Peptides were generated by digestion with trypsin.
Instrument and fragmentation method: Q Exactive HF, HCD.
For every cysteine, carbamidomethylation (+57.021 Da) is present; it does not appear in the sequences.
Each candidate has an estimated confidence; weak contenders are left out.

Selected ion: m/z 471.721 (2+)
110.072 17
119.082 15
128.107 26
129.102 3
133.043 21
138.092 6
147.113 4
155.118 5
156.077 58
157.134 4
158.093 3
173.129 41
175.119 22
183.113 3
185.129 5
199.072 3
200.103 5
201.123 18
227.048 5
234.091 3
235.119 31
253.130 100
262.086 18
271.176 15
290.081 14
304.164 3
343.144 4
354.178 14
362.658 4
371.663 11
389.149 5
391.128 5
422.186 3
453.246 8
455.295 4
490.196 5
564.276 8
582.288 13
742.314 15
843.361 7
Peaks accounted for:
y1: 156.077
y2: 253.130
y3: 354.178
y4: 453.246
y5: 582.288
y6: 742.314
y6²⁺: 371.663
y7: 843.361
y7²⁺: 422.186
b2: 201.123
b4: 490.196
y2-H2O: 235.119
y5-H2O: 564.276
y6-H2O²⁺: 362.658
b2-H2O: 183.113
b3-H2O: 343.144
a2: 173.129
TC-CO internal: 234.091
TC internal: 262.086
CE internal: 290.081
CEV internal: 389.149
TCE internal: 391.128
H immonium: 110.072
C(cam) immonium: 133.043
Sequence: VTCEVTPH (very strong)
Modified residues: only the fixed ones
Monoisotopic mass: 941.4277 Da
Explained intensity: 77%
Cleavages seen: 7 of 7
Measured neutral mass: 941.427 Da
Termini: one end was not made by the enzyme